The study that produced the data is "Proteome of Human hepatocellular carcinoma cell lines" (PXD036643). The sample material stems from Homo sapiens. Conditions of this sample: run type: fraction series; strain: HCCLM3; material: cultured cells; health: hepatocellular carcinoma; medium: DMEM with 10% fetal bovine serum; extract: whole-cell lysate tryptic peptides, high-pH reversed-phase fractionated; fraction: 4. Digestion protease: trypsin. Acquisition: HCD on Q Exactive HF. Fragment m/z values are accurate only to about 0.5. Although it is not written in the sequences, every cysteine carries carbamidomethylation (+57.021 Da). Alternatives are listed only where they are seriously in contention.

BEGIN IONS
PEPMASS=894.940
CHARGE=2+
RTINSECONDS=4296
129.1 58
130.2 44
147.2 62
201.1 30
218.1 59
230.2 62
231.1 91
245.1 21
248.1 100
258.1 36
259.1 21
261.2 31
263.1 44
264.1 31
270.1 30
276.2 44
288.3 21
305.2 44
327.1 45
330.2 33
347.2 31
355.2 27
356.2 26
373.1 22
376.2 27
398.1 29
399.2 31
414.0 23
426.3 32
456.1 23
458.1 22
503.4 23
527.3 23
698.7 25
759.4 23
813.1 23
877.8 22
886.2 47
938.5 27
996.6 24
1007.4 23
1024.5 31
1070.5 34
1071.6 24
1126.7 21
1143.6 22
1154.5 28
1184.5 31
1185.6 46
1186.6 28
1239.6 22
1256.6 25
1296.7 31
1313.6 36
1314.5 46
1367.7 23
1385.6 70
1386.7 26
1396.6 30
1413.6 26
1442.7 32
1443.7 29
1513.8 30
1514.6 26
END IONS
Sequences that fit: {"QFAEENGLLFLEASAK with a sodium ion in place of a proton (+21.982 Da); the site is not settled": "high"}
Taxon: Homo sapiens
Precursor neutral mass: 1787.865 Da
Fragment matches:
  129.1 y1-H2O
  147.2 y1
  201.1 y2-NH3
  218.1 y2
  248.1 a2
  258.1 b2-H2O
  276.2 b2
  305.2 y3
  330.2 b3-NH3
  347.2 b3
  376.2 y4
  458.1 b4-H2O
  527.3 y5
  759.4 b7-NH3
  886.2 precursor-H2O^2
  996.6 y9-NH3
  1070.5 y10
  1071.6 y10 13C
  1184.5 y11
  1313.6 y12
  1396.6 b12-NH3
  1413.6 b12
  1442.7 y13
  1443.7 y13 13C
  1513.8 y14
  1514.6 y14 13C